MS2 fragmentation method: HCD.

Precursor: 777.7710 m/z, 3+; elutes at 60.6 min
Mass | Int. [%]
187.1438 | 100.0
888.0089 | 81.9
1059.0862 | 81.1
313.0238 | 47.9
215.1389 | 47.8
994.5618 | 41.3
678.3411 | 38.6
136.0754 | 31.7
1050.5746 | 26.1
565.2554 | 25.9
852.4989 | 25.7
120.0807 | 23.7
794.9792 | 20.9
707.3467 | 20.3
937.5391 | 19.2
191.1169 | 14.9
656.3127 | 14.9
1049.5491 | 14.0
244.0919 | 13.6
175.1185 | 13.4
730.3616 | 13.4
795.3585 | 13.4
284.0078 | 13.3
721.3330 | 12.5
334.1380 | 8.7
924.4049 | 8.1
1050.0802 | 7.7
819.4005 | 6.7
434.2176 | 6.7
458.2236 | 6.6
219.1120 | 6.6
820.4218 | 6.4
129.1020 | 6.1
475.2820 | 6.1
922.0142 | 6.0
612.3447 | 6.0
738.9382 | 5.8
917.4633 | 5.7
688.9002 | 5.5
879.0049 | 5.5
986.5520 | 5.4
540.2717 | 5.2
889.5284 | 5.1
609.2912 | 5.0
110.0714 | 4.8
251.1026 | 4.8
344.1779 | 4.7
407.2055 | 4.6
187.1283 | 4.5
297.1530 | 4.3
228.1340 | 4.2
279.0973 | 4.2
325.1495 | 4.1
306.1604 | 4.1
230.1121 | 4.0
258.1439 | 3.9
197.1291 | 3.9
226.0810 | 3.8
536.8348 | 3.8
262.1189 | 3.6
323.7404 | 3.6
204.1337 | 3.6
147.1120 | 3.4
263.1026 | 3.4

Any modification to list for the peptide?
The answer is no.

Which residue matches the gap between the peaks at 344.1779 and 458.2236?
Peak-to-peak difference 114.0457; matches asparagine (N), residue mass 114.0429.

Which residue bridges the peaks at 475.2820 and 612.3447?
For a gap of 137.0627, the match is histidine (H), with residue mass 137.0589.

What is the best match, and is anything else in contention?
#1 TLENVADLVRPSPLTLHTVQK [near certain]

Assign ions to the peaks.
- 110.0714: Imm-H
- 129.1020: y1-18
- 147.1120: y1
- 187.1438: a2
- 197.1291: b2-18
- 215.1389: b2
- 226.0810: internal EN-18
- 228.1340: internal VQ
- 244.0919: internal EN
- 258.1439: y2-17
- 344.1779: b3
- 458.2236: b4
- 475.2820: y4
- 540.2717: b5-17
- 612.3447: y5
- 688.9002: y12^2
- 794.9792: y14^2
- 852.4989: y15^2
- 879.0049: y16-18^2
- 888.0089: y16^2
- 937.5391: y17^2
- 994.5618: y18^2
- 1050.0802: y19-18^2
- 1050.5746: y19-17^2
- 1059.0862: y19^2

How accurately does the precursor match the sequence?
By calculation the m/z is 777.7725, which means an error of -2.0 ppm.

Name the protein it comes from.
Tripeptidyl-peptidase 1 (TPP1, O14773), residues 81 to 101.

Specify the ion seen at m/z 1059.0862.
The signal at m/z 1059.0862 is annotated y19^2: the last 19 residues (ENVADLVRPSPLTLHTVQK), charge 2+.